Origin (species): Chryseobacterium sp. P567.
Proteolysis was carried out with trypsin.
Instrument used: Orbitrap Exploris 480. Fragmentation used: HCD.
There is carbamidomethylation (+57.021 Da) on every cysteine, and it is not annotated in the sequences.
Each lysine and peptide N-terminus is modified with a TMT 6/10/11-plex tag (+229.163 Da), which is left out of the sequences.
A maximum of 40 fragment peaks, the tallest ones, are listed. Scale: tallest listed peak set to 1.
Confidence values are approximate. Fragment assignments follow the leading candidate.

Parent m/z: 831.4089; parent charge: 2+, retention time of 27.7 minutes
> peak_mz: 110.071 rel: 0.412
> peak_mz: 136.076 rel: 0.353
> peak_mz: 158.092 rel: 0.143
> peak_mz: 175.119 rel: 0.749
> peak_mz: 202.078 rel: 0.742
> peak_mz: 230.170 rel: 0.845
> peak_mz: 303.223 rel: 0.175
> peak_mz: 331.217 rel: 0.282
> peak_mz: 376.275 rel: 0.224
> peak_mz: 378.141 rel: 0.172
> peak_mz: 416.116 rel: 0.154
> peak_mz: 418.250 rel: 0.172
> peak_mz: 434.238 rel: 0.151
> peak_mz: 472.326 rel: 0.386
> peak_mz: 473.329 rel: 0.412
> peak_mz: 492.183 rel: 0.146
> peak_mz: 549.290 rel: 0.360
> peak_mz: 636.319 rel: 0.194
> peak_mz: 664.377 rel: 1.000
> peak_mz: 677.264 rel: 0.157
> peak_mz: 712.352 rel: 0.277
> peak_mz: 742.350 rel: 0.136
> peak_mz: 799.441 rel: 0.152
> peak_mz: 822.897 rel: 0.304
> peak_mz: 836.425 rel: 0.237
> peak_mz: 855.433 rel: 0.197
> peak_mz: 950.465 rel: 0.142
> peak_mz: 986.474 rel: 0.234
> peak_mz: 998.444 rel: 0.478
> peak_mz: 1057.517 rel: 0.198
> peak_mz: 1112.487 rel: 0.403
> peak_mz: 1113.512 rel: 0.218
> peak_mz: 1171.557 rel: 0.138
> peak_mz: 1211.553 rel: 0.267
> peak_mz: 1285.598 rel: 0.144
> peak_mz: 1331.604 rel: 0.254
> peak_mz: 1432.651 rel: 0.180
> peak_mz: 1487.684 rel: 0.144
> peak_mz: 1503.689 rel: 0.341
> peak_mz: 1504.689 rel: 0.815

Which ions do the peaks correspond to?
136.076 -> imm Y, 158.092 -> y1-NH3, 175.119 -> y1, 230.170 -> whole tag, 303.223 -> a1, 331.217 -> b1, 418.250 -> b2, 434.238 -> y3-NH3, 549.290 -> b3, 664.377 -> y5, 712.352 -> b4, 822.897 -> p-NH3^2+, 836.425 -> y7, 950.465 -> y8, 998.444 -> b7, 1112.487 -> b8, 1211.553 -> b9, 1331.604 -> y11

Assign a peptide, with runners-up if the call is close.
#1 TSMYNGDNVYLR	99%

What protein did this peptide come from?
DNA-binding protein (AOB46_16145, A0A0N0ZTD9, Chryseobacterium indologenes), residues 34 to 45; it is shared, with other genes numbering 1.